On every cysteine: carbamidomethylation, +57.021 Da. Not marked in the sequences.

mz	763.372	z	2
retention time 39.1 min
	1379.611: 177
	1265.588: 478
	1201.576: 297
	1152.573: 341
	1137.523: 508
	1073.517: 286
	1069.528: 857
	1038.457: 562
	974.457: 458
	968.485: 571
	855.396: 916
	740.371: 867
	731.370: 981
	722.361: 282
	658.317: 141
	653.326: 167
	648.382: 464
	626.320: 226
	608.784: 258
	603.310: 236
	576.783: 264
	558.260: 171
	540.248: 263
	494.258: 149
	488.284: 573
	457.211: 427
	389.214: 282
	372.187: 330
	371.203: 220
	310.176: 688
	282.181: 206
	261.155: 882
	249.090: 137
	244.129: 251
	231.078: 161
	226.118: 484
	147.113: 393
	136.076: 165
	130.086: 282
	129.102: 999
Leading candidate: [Gln->pyro-Glu]-QVVM[Oxidation]TLDHDVQNK - 0.99
Mods: cyclisation to pyroglutamate on the N-terminus and oxidation on M4
Theoretical neutral mass: 1524.7242 Da
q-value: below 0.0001
Protein's organism: Sordaria macrospora
Observed mass: 1524.729 Da
Order not fixed by the main ion series: Q1-V2
Identified fragments:
  129.102 y1-18
  130.086 y1-17
  147.113 y1
  231.078 internal M[Oxidation]T-18
  244.129 y2-17
  249.090 internal M[Oxidation]T
  261.155 y2
  282.181 a3
  310.176 b3
  371.203 y3-18
  372.187 y3-17
  389.214 y3
  457.211 b4
  488.284 y4
  494.258 b5-64
  540.248 b5-18
  558.260 b5
  576.783 y10-64(2+)
  603.310 y5
  608.784 y10(2+)
  626.320 y11-64(2+)
  658.317 y11(2+)
  722.361 y6-18
  731.370 precursor-64(2+)
  740.371 y6
  855.396 y7
  968.485 y8
  974.457 b9-64
  1038.457 b9
  1069.528 y9
  1137.523 b10
  1265.588 b11

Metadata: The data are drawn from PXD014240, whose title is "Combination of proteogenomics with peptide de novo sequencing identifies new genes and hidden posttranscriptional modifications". Organism(s): Sordaria macrospora. Sample conditions: strain: R19027 (wild type); genotype: wild type; genome: PRJNA391581; material: mycelium; time: 7 days; medium: BMM liquid medium; method: trypsin digestion, pH 8. Protease used: trypsin.